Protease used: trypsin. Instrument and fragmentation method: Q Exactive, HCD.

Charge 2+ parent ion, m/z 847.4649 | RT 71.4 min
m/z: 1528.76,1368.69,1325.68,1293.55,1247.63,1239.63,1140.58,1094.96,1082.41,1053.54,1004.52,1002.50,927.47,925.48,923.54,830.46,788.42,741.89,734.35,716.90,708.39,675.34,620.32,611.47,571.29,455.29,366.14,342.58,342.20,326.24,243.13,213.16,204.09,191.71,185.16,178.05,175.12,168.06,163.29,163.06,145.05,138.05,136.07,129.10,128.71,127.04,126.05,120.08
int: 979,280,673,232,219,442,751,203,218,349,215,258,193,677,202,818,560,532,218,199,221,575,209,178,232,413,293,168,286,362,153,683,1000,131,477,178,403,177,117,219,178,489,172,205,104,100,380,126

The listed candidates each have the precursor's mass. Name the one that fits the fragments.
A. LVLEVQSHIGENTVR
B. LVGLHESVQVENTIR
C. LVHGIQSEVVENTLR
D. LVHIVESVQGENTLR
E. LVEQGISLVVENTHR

Choice A (LVLEVQSHIGENTVR). How many b and y ions does each candidate match? 11 for A, 2 for B, 3 for C, 2 for D and 3 for E.

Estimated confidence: 0.95
Ion assignments: 175.12: y1; 185.16: a2; 213.16: b2; 326.24: b3; 342.20: int. VLE; 455.29: b4; 620.32: y11^2; 675.34: y6; 788.42: y7; 925.48: y8; 1140.58: y10; 1239.63: y11; 1368.69: y12